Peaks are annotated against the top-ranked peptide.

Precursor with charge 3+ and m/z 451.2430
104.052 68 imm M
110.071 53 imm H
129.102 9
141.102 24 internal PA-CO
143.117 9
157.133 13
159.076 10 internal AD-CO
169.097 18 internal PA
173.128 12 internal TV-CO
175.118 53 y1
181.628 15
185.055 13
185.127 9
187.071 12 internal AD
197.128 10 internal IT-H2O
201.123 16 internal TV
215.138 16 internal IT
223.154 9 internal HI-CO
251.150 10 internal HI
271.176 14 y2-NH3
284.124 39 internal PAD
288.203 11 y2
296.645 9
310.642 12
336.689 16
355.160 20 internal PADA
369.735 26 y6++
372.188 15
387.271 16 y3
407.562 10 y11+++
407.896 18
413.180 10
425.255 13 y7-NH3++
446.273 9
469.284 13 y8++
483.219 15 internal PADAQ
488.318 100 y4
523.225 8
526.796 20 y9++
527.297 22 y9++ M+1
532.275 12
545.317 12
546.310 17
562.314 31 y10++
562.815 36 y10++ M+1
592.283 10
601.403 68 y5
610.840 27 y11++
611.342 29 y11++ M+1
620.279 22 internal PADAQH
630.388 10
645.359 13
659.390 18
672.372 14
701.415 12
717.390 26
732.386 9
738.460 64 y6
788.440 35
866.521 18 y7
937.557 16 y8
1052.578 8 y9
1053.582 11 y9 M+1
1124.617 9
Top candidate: MPADAQHITVLR
Certainty: confident, 99%
Calculated monoisotopic mass: 1350.7078 Da; Error: -0.5 ppm; Cleavages seen: 11 of 11; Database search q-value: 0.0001; Precursor neutral mass: 1350.707 Da; Specificity: one end was not made by the enzyme

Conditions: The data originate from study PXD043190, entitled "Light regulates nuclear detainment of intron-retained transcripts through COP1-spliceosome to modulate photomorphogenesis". The sample was taken from Arabidopsis thaliana. The proteins were cleaved with trypsin. Mass spectrometer Orbitrap Fusion, fragmentation HCD.